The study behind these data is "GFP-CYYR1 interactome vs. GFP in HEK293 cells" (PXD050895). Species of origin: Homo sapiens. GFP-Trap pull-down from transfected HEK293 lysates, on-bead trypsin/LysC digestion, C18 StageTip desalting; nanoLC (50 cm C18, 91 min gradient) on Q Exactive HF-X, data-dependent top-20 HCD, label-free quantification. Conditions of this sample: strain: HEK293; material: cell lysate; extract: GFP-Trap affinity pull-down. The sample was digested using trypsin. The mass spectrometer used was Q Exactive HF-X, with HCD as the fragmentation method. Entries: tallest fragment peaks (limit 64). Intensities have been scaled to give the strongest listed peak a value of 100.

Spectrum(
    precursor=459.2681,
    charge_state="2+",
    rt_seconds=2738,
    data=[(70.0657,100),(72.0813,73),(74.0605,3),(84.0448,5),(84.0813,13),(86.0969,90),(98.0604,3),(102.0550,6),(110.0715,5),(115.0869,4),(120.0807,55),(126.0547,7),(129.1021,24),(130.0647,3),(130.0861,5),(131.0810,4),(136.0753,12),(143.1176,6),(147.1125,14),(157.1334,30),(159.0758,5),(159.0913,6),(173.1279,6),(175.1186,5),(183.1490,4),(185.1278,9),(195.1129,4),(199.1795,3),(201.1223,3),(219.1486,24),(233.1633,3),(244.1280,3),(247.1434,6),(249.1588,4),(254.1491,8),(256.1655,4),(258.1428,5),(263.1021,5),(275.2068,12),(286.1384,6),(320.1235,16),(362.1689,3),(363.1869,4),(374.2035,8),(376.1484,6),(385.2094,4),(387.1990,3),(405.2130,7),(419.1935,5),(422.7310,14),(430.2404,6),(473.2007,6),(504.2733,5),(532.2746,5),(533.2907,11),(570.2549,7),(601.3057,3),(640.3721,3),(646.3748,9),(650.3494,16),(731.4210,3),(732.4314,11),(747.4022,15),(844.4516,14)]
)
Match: GTLLGESLK
ID confidence: 0.99
Elemental formula: C40H72N10O14 | Calculated mass: 916.5229 Da | Precursor error: -1.4 ppm | Backbone bonds with an ion: 4 of 8 | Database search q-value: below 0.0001 | Protein: TIP41-like protein (TIPRL, O75663) | Residues: 118-126 | Observed mass: 916.522 Da | Order taken from the database: G1-T2, G5-L8
Peak assignments:
86.0969 imm(L/I)
129.1021 y1-H2O
147.1125 y1
84.0813 imm(K-NH3)
533.2907 y5
646.3748 y6
254.1491 b3-H2O
102.0550 imm(E)
130.0861 y1-NH3
258.1428 y5-H2O^2+
84.0448 imm(E-H2O)
159.0758 b2
131.0810 a2
74.0605 imm(T)
Likely interfering peptide: VFDGIPPPYDKK (3+, m/z 459.25): b2 247.1434, y2 275.2068, b3 362.1689, b4 419.1935, b5 532.2746, y5 650.3494, y6 747.4022, y7 844.4516